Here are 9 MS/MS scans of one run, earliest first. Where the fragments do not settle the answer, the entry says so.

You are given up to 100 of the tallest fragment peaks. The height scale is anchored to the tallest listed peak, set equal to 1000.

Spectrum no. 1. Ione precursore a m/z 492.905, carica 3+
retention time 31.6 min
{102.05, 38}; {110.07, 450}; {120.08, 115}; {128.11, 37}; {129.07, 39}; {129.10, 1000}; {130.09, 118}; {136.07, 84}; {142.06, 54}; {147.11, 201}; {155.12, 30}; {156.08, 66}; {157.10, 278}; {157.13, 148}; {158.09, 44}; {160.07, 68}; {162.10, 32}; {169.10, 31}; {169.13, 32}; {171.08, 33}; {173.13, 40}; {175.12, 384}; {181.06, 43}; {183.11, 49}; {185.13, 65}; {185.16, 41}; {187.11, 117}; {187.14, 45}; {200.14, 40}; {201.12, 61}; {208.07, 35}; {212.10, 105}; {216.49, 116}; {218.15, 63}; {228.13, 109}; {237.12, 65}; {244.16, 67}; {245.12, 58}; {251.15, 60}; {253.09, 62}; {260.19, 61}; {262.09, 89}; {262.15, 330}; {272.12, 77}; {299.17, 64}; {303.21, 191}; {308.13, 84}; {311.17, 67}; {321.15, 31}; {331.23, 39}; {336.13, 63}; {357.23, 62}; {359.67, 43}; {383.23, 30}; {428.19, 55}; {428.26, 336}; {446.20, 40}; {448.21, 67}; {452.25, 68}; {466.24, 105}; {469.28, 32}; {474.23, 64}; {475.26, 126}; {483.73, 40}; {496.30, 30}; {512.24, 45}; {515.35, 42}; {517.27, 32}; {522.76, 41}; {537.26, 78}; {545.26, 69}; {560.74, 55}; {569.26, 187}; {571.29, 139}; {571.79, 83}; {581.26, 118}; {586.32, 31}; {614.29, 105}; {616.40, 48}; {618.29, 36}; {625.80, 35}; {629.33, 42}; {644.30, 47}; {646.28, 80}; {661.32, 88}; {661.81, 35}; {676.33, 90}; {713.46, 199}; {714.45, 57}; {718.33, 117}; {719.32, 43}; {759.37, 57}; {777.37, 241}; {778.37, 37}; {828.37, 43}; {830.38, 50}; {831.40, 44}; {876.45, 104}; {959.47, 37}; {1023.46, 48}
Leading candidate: [Delta:H(2)C(2)]-DGHPNVLHDYQR
Assignment confidence: favoured, 80%
Fragment annotation: {"175.12": "y_1+", "466.24": "y_3+", "581.26": "y_4+", "718.33": "y_5+", "359.67": "y_5++", "831.40": "y_6+", "522.76": "y_8++", "571.29": "y_9++", "336.13": "b_3+", "646.28": "b_6+", "759.37": "b_7+", "158.09": "y_1-NH3+", "181.06": "b_2-H2O+", "171.08": "a_2+", "308.13": "a_3+", "311.17": "int. PNV", "110.07": "Imm-H", "136.07": "Imm-Y"}

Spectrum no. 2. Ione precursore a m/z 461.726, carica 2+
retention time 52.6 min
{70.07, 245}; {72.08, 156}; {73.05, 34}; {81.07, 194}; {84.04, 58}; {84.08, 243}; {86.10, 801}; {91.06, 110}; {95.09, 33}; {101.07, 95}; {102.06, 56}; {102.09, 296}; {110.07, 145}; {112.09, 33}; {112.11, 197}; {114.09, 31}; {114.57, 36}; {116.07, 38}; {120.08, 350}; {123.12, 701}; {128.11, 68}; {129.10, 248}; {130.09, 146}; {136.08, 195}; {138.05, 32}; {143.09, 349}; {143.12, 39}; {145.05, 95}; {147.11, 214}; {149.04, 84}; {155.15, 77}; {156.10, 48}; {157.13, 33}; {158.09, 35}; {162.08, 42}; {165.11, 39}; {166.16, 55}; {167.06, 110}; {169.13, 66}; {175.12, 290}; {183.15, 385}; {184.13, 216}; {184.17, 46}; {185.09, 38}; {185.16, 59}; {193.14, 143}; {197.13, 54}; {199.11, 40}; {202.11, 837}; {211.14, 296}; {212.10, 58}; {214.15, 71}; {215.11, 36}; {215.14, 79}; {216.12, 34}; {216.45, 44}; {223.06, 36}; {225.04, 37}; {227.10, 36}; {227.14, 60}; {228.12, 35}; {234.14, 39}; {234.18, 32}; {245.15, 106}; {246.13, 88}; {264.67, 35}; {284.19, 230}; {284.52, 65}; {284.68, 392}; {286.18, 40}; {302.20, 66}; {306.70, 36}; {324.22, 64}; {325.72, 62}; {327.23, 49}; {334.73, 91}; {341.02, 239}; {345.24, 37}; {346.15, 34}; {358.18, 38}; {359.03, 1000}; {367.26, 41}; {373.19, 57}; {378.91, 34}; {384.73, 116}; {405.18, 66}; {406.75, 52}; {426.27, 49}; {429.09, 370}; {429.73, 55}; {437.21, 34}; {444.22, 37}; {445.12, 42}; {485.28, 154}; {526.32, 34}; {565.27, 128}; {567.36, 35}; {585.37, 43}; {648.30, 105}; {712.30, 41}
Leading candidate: not identified

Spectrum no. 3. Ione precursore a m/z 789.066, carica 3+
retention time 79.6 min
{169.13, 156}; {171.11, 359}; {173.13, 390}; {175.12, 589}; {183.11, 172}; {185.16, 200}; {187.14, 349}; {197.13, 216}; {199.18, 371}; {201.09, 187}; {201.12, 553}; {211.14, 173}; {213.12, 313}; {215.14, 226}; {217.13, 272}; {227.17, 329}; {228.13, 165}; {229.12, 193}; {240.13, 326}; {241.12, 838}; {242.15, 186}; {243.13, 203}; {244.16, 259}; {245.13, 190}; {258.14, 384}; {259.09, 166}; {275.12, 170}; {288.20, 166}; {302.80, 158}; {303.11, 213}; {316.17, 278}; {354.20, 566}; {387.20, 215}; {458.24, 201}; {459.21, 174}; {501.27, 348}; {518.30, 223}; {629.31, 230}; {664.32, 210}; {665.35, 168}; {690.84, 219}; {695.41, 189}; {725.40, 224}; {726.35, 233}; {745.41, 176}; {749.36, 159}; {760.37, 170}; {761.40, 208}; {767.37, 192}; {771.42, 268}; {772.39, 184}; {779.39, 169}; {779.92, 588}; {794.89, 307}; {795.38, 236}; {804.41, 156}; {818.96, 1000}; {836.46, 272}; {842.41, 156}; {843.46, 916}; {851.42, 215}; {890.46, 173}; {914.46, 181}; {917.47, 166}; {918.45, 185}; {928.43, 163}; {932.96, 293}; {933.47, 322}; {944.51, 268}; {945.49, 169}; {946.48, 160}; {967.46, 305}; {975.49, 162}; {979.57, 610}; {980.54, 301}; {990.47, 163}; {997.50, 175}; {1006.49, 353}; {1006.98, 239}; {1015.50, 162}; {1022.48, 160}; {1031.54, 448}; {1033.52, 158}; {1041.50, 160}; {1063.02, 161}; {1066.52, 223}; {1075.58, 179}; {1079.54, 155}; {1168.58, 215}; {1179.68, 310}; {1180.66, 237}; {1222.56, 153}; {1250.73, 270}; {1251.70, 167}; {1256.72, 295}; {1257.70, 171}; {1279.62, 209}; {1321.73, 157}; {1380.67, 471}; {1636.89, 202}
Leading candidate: [Delta:H(2)C(2)]-VDLFYLHAPDHSTPVEETLR
Assignment confidence: probable, 85%
Theoretical neutral mass: 2364.1750 Da
Intensity explained: 30%
Organism: Mus musculus
Fragment annotation: {"175.12": "y_1+", "288.20": "y_2+", "518.30": "y_4+", "843.46": "y_7+", "944.51": "y_8+", "1031.54": "y_9+", "1168.58": "y_10+", "1380.67": "y_12+", "690.84": "y_12++", "726.35": "y_13++", "794.89": "y_14++", "851.42": "y_15++", "932.96": "y_16++", "1006.49": "y_17++", "1063.02": "y_18++", "241.12": "b_2+", "354.20": "b_3+", "501.27": "b_4+", "664.32": "b_5+", "914.46": "b_7+", "997.50": "y_17-H2O++", "213.12": "a_2+", "459.21": "int. VEET"}

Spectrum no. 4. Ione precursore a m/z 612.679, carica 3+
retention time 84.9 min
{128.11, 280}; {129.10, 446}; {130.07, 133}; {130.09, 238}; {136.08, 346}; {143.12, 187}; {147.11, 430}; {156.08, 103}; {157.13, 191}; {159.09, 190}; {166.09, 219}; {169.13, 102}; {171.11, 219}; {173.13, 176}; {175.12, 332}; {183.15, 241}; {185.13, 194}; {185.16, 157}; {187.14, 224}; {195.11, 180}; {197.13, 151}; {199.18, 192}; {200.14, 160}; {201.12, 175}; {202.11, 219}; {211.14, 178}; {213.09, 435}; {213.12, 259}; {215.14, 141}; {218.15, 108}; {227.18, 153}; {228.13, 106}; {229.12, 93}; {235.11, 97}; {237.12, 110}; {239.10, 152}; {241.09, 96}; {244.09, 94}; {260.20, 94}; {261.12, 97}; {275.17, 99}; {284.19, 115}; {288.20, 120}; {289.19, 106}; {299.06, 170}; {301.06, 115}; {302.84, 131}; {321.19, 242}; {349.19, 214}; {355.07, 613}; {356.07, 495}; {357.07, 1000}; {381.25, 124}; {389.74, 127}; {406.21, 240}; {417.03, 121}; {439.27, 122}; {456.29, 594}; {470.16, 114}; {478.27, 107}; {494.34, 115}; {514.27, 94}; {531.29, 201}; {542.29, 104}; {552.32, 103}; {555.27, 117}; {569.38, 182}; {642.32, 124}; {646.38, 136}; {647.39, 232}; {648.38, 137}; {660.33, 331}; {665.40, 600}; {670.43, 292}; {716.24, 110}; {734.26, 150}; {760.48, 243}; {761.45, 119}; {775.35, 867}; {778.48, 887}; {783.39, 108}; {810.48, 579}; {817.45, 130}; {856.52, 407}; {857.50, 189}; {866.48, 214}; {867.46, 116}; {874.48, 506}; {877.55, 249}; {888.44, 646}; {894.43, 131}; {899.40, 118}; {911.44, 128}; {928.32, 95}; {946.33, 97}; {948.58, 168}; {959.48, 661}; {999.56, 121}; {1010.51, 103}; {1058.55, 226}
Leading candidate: [Acetyl]-KNPLGLIVALDENQAAK
Assignment confidence: probable, 85%
Theoretical neutral mass: 1835.0153 Da
Intensity explained: 36%
Organism: Mus musculus
Fragment annotation: {"147.11": "y_1+", "218.15": "y_2+", "289.19": "y_3+", "531.29": "y_5+", "660.33": "y_6+", "775.35": "y_7+", "888.44": "y_8+", "959.48": "y_9+", "1058.55": "y_10+", "171.11": "b_1+", "552.32": "b_5+", "665.40": "b_6+", "778.48": "b_7+", "389.74": "b_7++", "877.55": "b_8+", "948.58": "b_9+", "129.10": "y_1-H2O+", "130.09": "y_1-NH3+", "200.14": "y_2-H2O+", "201.12": "y_2-NH3+", "514.27": "y_5-NH3+", "642.32": "y_6-H2O+", "478.27": "b_4-NH3+", "647.39": "b_6-H2O+", "648.38": "b_6-NH3+", "760.48": "b_7-H2O+", "761.45": "b_7-NH3+", "143.12": "a_1+", "381.25": "int. PLGL"}

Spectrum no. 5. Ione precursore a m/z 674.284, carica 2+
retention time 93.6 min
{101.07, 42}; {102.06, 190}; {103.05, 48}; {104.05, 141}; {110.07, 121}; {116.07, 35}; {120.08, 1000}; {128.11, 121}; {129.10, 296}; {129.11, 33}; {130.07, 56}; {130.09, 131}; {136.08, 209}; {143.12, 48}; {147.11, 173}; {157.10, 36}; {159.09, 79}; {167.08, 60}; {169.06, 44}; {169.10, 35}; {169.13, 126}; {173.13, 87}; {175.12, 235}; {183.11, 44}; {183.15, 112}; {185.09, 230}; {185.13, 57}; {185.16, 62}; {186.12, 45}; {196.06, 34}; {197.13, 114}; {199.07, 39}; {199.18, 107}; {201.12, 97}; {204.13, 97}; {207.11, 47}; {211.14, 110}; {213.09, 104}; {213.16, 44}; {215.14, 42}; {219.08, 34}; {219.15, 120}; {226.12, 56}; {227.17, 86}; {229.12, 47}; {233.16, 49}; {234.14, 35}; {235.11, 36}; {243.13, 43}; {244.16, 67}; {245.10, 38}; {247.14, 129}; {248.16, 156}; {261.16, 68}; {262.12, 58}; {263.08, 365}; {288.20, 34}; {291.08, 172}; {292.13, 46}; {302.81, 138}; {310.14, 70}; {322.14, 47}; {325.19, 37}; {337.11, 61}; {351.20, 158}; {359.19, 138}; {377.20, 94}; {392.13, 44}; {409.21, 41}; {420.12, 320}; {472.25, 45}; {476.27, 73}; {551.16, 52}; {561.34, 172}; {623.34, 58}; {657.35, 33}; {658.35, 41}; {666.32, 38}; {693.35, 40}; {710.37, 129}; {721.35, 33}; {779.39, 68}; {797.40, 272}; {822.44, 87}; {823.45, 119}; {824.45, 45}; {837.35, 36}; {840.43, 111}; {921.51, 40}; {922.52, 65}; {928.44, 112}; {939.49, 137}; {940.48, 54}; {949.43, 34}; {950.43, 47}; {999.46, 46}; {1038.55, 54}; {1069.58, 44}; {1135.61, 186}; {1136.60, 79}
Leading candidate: C[Pyro-carbamidomethyl]FEMSSFVETK
Assignment confidence: favoured, 75%
Fragment annotation: {"147.11": "y_1+", "248.16": "y_2+", "377.20": "y_3+", "476.27": "y_4+", "623.34": "y_5+", "710.37": "y_6+", "797.40": "y_7+", "928.44": "y_8+", "291.08": "b_2+", "420.12": "b_3+", "551.16": "b_4+", "129.10": "y_1-H2O+", "130.09": "y_1-NH3+", "359.19": "y_3-H2O+", "693.35": "y_6-NH3+", "779.39": "y_7-H2O+", "263.08": "a_2+", "392.13": "a_3+", "322.14": "int. SSF", "102.06": "Imm-E", "104.05": "Imm-M", "120.08": "Imm-F"}

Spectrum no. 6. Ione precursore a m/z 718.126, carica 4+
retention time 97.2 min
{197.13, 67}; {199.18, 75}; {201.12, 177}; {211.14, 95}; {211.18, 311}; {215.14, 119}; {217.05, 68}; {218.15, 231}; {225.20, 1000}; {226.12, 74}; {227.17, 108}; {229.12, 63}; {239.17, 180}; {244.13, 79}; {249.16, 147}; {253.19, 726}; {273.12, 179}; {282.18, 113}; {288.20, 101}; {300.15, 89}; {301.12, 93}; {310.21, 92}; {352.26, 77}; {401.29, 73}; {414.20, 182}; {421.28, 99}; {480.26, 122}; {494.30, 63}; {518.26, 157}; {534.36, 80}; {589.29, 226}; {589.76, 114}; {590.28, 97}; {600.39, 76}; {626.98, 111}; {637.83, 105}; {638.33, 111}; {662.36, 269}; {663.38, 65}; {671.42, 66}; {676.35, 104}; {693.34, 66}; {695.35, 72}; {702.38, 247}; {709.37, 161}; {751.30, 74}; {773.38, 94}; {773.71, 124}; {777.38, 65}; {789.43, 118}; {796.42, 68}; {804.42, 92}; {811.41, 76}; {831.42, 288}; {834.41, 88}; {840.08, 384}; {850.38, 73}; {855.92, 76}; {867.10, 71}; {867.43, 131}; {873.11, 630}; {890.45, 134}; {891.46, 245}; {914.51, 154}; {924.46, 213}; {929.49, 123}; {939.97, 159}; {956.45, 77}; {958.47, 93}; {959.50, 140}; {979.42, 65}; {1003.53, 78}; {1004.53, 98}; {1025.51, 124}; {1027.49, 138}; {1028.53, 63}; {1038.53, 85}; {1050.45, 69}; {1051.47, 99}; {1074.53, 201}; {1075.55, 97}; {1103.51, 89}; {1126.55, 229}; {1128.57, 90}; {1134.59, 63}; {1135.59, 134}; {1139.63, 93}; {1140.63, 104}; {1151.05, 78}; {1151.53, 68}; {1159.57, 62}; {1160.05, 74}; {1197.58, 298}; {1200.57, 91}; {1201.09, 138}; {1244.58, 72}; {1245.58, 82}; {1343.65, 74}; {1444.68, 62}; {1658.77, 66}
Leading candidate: [Delta:H(2)C(2)]-ILVSLLQASRDEEDTVDKELAGQDAK
Assignment confidence: outside chance, 35%
Fragment annotation: {"218.15": "y_2+", "518.26": "y_5+", "589.29": "y_6+", "702.38": "y_7+", "831.42": "y_8+", "959.50": "y_9+", "480.26": "y_9++", "1074.53": "y_10+", "637.83": "y_12++", "695.35": "y_13++", "1159.57": "y_21++", "773.38": "y_21+++", "840.08": "y_23+++", "873.11": "y_24+++", "253.19": "b_2+", "352.26": "b_3+", "201.12": "y_2-NH3+", "1151.05": "y_21-NH3++", "421.28": "b_4-H2O+", "534.36": "b_5-H2O+", "1075.55": "b_19-H2O++", "225.20": "a_2+", "638.33": "y_12++ M+1"}

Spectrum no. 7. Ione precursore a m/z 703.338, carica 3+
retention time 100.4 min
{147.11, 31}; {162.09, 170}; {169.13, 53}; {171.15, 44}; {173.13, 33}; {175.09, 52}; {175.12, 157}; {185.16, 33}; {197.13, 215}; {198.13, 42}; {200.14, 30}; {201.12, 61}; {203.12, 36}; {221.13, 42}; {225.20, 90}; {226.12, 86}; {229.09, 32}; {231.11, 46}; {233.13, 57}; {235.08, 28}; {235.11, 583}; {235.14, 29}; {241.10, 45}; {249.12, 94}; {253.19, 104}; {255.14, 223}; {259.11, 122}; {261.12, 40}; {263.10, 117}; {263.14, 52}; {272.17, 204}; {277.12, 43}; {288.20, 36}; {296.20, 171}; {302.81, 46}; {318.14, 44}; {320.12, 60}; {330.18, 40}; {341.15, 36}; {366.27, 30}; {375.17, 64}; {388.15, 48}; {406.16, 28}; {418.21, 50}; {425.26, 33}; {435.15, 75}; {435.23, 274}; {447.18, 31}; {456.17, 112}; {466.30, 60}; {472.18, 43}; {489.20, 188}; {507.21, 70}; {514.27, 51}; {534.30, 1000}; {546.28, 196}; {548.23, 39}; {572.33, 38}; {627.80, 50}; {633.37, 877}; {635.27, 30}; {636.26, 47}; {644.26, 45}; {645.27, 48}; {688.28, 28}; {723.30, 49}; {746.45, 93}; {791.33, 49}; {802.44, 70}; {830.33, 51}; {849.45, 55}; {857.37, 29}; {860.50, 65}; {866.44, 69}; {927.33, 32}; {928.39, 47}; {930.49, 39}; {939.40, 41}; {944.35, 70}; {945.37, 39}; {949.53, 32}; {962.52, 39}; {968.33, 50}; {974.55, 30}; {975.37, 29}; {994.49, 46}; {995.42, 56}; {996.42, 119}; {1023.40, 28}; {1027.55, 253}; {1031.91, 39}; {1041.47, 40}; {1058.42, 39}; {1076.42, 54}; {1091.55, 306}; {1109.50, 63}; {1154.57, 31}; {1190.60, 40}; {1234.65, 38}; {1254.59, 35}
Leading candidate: [Acetyl]-FSETFSLYPQFM[Oxidation]FHLR
Assignment confidence: probable, 85%
Theoretical neutral mass: 2106.9873 Da
Intensity explained: 24%
Organism: Mus musculus
Fragment annotation: {"175.12": "y_1+", "288.20": "y_2+", "425.26": "y_3+", "572.33": "y_4+", "866.44": "y_6+", "994.49": "y_7+", "1091.55": "y_8+", "546.28": "y_8++", "1254.59": "y_9+", "627.80": "y_9++", "277.12": "b_2+", "406.16": "b_3+", "507.21": "b_4+", "930.49": "y_7-CH4SO+", "1027.55": "y_8-CH4SO+", "514.27": "y_8-CH4SO++", "259.11": "b_2-H2O+", "388.15": "b_3-H2O+", "489.20": "b_4-H2O+", "636.26": "b_5-H2O+", "723.30": "b_6-H2O+", "162.09": "a_1+", "249.12": "a_2+"}

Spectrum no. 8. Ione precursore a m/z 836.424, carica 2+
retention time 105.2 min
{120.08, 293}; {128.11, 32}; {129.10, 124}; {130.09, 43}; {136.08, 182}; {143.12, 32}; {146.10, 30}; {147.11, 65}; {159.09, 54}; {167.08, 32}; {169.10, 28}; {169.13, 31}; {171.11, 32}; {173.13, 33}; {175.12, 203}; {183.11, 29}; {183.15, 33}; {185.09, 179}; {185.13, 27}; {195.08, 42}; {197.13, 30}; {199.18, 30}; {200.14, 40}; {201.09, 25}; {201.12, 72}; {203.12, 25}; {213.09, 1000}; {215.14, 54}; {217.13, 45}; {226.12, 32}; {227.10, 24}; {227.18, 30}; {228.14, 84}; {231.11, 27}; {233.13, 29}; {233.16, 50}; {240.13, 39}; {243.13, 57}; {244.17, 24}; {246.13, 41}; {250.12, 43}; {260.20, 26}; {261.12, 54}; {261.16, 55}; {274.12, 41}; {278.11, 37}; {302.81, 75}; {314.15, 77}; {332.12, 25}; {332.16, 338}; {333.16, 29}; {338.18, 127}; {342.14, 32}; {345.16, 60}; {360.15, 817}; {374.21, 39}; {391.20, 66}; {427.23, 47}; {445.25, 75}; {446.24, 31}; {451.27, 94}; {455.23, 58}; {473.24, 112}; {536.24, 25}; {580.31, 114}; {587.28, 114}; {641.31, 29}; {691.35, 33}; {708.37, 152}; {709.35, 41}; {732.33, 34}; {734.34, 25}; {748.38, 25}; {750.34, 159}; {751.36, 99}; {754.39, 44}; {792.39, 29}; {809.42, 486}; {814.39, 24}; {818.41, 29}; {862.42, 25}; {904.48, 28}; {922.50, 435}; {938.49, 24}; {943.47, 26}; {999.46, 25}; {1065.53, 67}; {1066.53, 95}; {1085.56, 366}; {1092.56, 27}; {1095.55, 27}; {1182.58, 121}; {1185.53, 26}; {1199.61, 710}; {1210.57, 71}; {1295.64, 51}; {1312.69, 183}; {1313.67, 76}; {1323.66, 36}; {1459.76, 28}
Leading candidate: [Delta:H(2)C(2)]-EGFINYLTQELYR
Assignment confidence: probable, 90%
Theoretical neutral mass: 1670.8304 Da
Intensity explained: 73%
Organism: Mus musculus
Fragment annotation: {"175.12": "y_1+", "338.18": "y_2+", "451.27": "y_3+", "580.31": "y_4+", "708.37": "y_5+", "809.42": "y_6+", "922.50": "y_7+", "1085.56": "y_8+", "1199.61": "y_9+", "1312.69": "y_10+", "1459.76": "y_11+", "213.09": "b_2+", "360.15": "b_3+", "473.24": "b_4+", "587.28": "b_5+", "750.34": "b_6+", "691.35": "y_5-NH3+", "792.39": "y_6-NH3+", "1182.58": "y_9-NH3+", "195.08": "b_2-H2O+", "342.14": "b_3-H2O+", "455.23": "b_4-H2O+", "732.33": "b_6-H2O+", "185.09": "a_2+", "332.16": "a_3+", "197.13": "int. LT-H2O", "200.14": "int. IN-CO", "215.14": "int. LT", "228.14": "int. IN", "233.16": "int. FI-CO", "243.13": "int. EL", "250.12": "int. NY-CO", "261.16": "int. FI", "278.11": "int. NY", "391.20": "int. INY", "120.08": "Imm-F", "136.08": "Imm-Y"}

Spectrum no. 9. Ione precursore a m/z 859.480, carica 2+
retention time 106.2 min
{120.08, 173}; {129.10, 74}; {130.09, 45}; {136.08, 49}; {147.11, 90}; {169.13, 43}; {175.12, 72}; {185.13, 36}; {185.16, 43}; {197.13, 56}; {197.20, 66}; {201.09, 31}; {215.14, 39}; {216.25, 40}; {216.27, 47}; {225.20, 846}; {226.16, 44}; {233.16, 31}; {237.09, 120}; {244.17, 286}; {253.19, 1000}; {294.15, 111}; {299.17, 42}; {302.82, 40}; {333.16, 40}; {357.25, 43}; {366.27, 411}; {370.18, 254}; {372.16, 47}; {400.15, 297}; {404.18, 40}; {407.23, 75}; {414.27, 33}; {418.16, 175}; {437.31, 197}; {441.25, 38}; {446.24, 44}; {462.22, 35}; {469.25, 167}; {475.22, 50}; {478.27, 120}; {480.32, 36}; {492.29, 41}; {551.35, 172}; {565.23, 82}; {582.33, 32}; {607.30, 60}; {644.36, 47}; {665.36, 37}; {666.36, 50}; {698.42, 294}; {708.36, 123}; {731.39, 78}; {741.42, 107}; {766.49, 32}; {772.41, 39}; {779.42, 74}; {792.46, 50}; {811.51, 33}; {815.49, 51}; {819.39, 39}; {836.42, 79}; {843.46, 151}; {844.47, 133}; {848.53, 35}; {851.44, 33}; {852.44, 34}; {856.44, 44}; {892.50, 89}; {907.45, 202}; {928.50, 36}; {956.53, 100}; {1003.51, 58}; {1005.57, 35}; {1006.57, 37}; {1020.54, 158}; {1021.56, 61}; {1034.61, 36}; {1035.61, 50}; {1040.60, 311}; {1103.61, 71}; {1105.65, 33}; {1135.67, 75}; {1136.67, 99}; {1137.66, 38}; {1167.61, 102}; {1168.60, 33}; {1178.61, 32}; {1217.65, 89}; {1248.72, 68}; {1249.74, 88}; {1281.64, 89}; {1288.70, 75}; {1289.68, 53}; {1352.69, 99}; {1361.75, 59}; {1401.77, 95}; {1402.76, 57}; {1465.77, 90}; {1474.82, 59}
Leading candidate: [Delta:H(2)C(2)]-ILLANFLAQTEALM[Oxidation]K
Assignment confidence: probable, 90%
Theoretical neutral mass: 1716.9484 Da
Intensity explained: 55%
Fragment annotation: {"147.11": "y_1+", "294.15": "y_2+", "407.23": "y_3+", "478.27": "y_4+", "708.36": "y_6+", "836.42": "y_7+", "907.45": "y_8+", "1020.54": "y_9+", "1167.61": "y_10+", "1281.64": "y_11+", "1352.69": "y_12+", "1465.77": "y_13+", "253.19": "b_2+", "366.27": "b_3+", "437.31": "b_4+", "551.35": "b_5+", "698.42": "b_6+", "811.51": "b_7+", "129.10": "y_1-H2O+", "130.09": "y_1-NH3+", "414.27": "y_4-CH4SO+", "644.36": "y_6-CH4SO+", "819.39": "y_7-NH3+", "843.46": "y_8-CH4SO+", "956.53": "y_9-CH4SO+", "1003.51": "y_9-NH3+", "1103.61": "y_10-CH4SO+", "1217.65": "y_11-CH4SO+", "1288.70": "y_12-CH4SO+", "1401.77": "y_13-CH4SO+", "225.20": "a_2+", "185.13": "int. LA", "201.09": "int. EA", "299.17": "int. LAN", "333.16": "int. ANF", "446.24": "int. LANF", "120.08": "Imm-F"}

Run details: Source species: Mus musculus. Sample conditions: strain: C57BL/6; material: jejunum enterocytes. The digesting enzyme was trypsin. Precursor fragmentation: HCD.